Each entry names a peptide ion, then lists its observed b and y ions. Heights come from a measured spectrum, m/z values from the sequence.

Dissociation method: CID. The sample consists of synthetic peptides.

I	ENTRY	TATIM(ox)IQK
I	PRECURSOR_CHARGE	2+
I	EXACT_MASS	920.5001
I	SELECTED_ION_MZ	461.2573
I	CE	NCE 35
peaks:
#1 147.113 = 54 <y1>
#2 173.092 = 241 <b2>
#3 268.149 = 2 <y4 2+>
#4 274.140 = 72 <b3>
#5 275.171 = 39 <y2>
#6 375.215 = 286 <y6 2+>
#7 387.224 = 24 <b4>
#8 388.255 = 41 <y3>
#9 410.733 = 14 <y7 2+>
#10 534.259 = 31 <b5>
#11 535.291 = 148 <y4>
#12 647.343 = 67 <b6>
#13 648.375 = 203 <y5>
#14 749.423 = 999 <y6>
#15 775.402 = 136 <b7>
#16 820.460 = 24 <y7>

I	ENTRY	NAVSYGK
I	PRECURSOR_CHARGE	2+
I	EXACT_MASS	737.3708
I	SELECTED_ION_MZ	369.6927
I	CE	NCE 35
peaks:
#1 147.113 = 17 <y1>
#2 186.087 = 348 <b2>
#3 204.134 = 31 <y2>
#4 277.153 = 11 <y5 2+>
#5 285.156 = 268 <b3>
#6 312.671 = 54 <y6 2+>
#7 372.188 = 1 <b4>
#8 454.230 = 508 <y4>
#9 535.251 = 8 <b5>
#10 553.298 = 999 <y5>
#11 592.273 = 9 <b6>
#12 624.335 = 52 <y6>

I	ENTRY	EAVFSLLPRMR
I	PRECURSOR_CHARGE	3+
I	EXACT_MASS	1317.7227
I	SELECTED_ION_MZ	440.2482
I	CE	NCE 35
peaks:
#1 175.119 = 41 <y1>
#2 201.087 = 91 <b2>
#3 280.160 = 450 <y4 2+>
#4 300.155 = 11 <b3>
#5 306.159 = 16 <y2>
#6 336.702 = 896 <y5 2+>
#7 393.244 = 260 <y6 2+>
#8 436.760 = 26 <y7 2+>
#9 447.224 = 7 <b4>
#10 462.261 = 6 <y3>
#11 507.293 = 10 <b9 2+>
#12 510.295 = 999 <y8 2+>
#13 534.256 = 18 <b5>
#14 559.313 = 230 <y4>
#15 559.829 = 230 <y9 2+>
#16 595.347 = 24 <y10 2+>
#17 647.340 = 2 <b6>
#18 672.397 = 28 <y5>
#19 760.424 = 1 <b7>
#20 785.481 = 2 <y6>
#21 872.513 = 1 <y7>
#22 1019.582 = 1 <y8>

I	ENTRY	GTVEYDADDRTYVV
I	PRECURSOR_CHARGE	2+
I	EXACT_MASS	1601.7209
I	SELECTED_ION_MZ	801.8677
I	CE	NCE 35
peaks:
#1 258.145 = 3 <b3>
#2 380.218 = 17 <y3>
#3 387.187 = 21 <b4>
#4 434.214 = 1 <y7 2+>
#5 481.266 = 17 <y4>
#6 527.246 = 11 <y9 2+>
#7 550.251 = 16 <b5>
#8 561.739 = 8 <b10 2+>
#9 612.262 = 45 <b11 2+>
#10 637.367 = 25 <y5>
#11 665.278 = 43 <b6>
#12 673.299 = 14 <y11 2+>
#13 693.794 = 451 <b12 2+>
#14 722.833 = 35 <y12 2+>
#15 736.315 = 34 <b7>
#16 743.328 = 999 <b13 2+>
#17 752.394 = 22 <y6>
#18 773.357 = 8 <y13 2+>
#19 851.342 = 23 <b8>
#20 867.421 = 49 <y7>
#21 938.458 = 37 <y8>
#22 966.369 = 20 <b9>
#23 1053.485 = 82 <y9>
#24 1122.470 = 56 <b10>
#25 1216.548 = 55 <y10>
#26 1223.517 = 87 <b11>
#27 1345.591 = 19 <y11>
#28 1386.581 = 328 <b12>
#29 1444.659 = 3 <y12>
#30 1485.649 = 12 <b13>